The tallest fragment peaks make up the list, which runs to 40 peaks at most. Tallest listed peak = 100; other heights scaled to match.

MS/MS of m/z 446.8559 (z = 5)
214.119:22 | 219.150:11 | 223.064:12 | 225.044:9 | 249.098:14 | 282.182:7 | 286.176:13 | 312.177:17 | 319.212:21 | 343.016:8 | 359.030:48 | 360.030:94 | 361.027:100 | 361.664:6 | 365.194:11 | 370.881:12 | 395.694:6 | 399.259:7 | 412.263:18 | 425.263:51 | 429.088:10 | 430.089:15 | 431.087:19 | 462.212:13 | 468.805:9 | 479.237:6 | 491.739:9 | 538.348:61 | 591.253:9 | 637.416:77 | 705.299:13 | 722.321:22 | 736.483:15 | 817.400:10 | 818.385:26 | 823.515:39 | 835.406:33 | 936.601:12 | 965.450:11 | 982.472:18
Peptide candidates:
1. QHVNENLFVNVLSVVILHR (99%)
Molecular formula: C101H164N30O27
Error: +2.2 ppm
Matched intensity: 62%
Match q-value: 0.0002
Order not shown by the fragments: Q1-V3, E5-N6, V9-V11, H18-R19
Labelled peaks: 214.12 [internal-VN], 249.10 [b2-NH3], 286.18 [internal-SVV], 312.18 [y2], 319.21 [y5++], 361.66 [b6++], 365.19 [b3], 399.26 [internal-VLSV], 412.26 [y7++], 425.26 [y3], 462.21 [b4-NH3], 468.81 [y8++], 479.24 [b4], 491.74 [b8++], 538.35 [y4], 591.25 [b5-NH3], 637.42 [y5], 705.30 [b6-NH3], 722.32 [b6], 736.48 [y6], 817.40 [b7-H2O], 818.39 [b7-NH3], 823.52 [y7], 835.41 [b7], 936.60 [y8], 965.45 [b8-NH3], 982.47 [b8]

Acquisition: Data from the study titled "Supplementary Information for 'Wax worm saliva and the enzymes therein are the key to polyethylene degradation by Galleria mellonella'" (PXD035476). Organism(s): Galleria mellonella. Sample conditions: material: saliva; time: larva; medium: beeswax. Proteins were proteolysed with trypsin. Instrument used: Q Exactive HF.